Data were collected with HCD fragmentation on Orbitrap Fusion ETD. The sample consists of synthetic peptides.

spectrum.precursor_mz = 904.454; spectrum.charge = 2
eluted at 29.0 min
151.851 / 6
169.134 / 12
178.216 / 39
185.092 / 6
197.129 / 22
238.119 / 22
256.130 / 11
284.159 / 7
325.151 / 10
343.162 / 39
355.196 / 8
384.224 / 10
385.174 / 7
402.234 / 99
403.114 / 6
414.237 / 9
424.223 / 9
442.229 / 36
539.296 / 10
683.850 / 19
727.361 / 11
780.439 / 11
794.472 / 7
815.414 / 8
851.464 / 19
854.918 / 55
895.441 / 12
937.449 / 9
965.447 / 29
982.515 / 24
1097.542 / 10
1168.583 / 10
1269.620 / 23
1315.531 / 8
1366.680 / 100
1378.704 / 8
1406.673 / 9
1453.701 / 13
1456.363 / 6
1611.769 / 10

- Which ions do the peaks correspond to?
  y4 at 402.234 | y8 at 780.439 | y9 +A at 851.464 | y10 +M at 982.515 | y11 +D at 1097.542 | y12 +A at 1168.583 | y14 +PT at 1366.680 | y14^2+ at 683.850 | y15 +S at 1453.701 | y15^2+ at 727.361 | y17 +SA at 1611.769 | y18^2+ +P at 854.918 | b2 +VP at 197.129 | b3 +S at 284.159 | b4 +A at 355.196 | b5 +S at 442.229 | b14 at 1269.620 | b15 +H at 1406.673 | y4-H2O at 384.224 | b5-H2O at 424.223 | a2 at 169.134 | a5 at 414.237 | parent-H2O^2+ at 895.441 | int(PS) at 185.092 | int(PSA-H2O) at 238.119 | int(PSA) at 256.130 | int(PSAS) at 343.162 | int(PTAD) at 385.174

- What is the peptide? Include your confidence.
  VPSASPTADMAGALHPSAK
Confidence in the match: high